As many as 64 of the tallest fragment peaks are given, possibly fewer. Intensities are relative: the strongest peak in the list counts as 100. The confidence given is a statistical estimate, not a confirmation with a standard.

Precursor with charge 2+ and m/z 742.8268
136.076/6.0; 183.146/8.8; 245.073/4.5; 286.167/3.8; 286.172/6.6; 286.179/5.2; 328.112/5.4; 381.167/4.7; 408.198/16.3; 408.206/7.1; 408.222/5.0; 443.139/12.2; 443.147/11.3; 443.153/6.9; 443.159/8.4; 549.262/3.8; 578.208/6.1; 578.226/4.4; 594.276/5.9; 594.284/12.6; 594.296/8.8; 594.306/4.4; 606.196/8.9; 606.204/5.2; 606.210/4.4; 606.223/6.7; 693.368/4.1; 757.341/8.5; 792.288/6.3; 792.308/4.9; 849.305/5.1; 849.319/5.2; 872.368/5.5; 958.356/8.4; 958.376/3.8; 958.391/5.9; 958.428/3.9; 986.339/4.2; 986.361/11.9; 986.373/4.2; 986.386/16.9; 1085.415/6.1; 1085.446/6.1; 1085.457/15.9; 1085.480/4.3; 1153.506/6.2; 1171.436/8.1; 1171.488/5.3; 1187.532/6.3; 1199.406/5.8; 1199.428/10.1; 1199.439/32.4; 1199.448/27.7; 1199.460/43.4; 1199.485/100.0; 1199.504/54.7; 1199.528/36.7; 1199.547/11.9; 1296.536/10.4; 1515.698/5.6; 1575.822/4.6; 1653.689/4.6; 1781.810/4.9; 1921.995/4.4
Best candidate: [Gln->pyro-Glu]-QSEDYWGHVNPIG - confident, 99%
Modifications: cyclisation to pyroglutamate on the N-terminus
Calculated mass: 1483.6368 Da
Share of listed intensity explained: 30%
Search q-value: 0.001
From protein: UDP-glucuronic acid decarboxylase 1 (UXS1, Q8NBZ7)
Location: 214-226
Species: Homo sapiens
Neutral mass: 1483.639 Da
Peak identities: 136.076 Imm-Y, 286.179 y3, 328.112 b3, 381.167 internal WGH, 408.198 internal GHVN, 443.139 b4, 578.208 a5, 606.204 b5, 693.368 y7, 792.288 b6, 849.305 b7, 986.361 b8, 1085.446 b9, 1171.488 a10, 1199.485 b10, 1296.536 b11

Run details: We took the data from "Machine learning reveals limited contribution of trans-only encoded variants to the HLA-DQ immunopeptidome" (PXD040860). The sample was taken from Homo sapiens. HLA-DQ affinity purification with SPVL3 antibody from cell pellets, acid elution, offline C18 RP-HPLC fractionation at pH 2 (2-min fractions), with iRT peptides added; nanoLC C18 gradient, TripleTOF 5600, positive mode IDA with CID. Experimental condition: run type: fraction series; strain: IHW09090; material: HLA-homozygous B lymphoblastoid cells; medium: RPMI with 15% fetal bovine serum and sodium pyruvate; extract: HLA-DQ-bound peptides (SPVL3 antibody affinity eluate); fraction: RP-HPLC fraction 22. Data were acquired on peptides that had not been treated with a protease. Tandem mass spectra were obtained on TripleTOF 5600.